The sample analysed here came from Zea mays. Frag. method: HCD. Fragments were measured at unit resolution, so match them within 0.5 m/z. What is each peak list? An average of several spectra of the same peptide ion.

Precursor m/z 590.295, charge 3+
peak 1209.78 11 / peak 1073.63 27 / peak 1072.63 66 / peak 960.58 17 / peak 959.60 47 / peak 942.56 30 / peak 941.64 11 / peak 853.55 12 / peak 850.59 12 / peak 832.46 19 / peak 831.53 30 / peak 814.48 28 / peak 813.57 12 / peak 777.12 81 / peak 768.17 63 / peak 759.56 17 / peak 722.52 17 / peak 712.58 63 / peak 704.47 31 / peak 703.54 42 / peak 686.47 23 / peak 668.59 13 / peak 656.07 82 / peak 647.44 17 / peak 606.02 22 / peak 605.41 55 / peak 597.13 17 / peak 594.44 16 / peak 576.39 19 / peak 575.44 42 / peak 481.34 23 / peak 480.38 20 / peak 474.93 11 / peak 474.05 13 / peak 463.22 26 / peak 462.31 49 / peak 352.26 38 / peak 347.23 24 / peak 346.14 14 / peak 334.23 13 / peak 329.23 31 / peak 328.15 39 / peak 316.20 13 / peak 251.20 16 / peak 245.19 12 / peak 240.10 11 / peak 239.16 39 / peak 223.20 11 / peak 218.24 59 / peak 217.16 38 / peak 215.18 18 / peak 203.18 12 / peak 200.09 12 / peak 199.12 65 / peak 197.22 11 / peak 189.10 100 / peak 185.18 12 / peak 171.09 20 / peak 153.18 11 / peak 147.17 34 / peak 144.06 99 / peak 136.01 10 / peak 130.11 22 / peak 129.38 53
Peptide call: DTEITHLQQQIDEAK - 0.99
PTMs: none; Calculated mass: 1767.8639 Da; Intensity explained: 57%; Bonds covered: 13 of 14; Residues whose order the peaks leave open: D1-T2
What each peak is:
peak 1209.78 11 = y10 / peak 1073.63 27 = y9+i / peak 1072.63 66 = y9 / peak 960.58 17 = y8+i / peak 959.60 47 = y8 / peak 942.56 30 = none / peak 941.64 11 = none / peak 853.55 12 = none / peak 850.59 12 = none / peak 832.46 19 = y7+i / peak 831.53 30 = y7 / peak 814.48 28 = y7-NH3 / peak 813.57 12 = none / peak 777.12 81 = y13(2+) / peak 768.17 63 = none / peak 759.56 17 = none / peak 722.52 17 = none / peak 712.58 63 = y12(2+) / peak 704.47 31 = none / peak 703.54 42 = y6 / peak 686.47 23 = y6-NH3 / peak 668.59 13 = none / peak 656.07 82 = y11(2+) / peak 647.44 17 = none / peak 606.02 22 = none / peak 605.41 55 = y10(2+) / peak 597.13 17 = none / peak 594.44 16 = none / peak 576.39 19 = y5+i / peak 575.44 42 = y5 / peak 481.34 23 = none / peak 480.38 20 = y8(2+) / peak 474.93 11 = none / peak 474.05 13 = none / peak 463.22 26 = none / peak 462.31 49 = y4 / peak 352.26 38 = y6(2+) / peak 347.23 24 = y3 / peak 346.14 14 = b3 / peak 334.23 13 = none / peak 329.23 31 = none / peak 328.15 39 = none / peak 316.20 13 = none / peak 251.20 16 = none / peak 245.19 12 = none / peak 240.10 11 = none / peak 239.16 39 = none / peak 223.20 11 = none / peak 218.24 59 = y2 / peak 217.16 38 = b2 / peak 215.18 18 = none / peak 203.18 12 = none / peak 200.09 12 = none / peak 199.12 65 = b2-H2O / peak 197.22 11 = none / peak 189.10 100 = a2 / peak 185.18 12 = none / peak 171.09 20 = none / peak 153.18 11 = none / peak 147.17 34 = y1 / peak 144.06 99 = none / peak 136.01 10 = none / peak 130.11 22 = none / peak 129.38 53 = none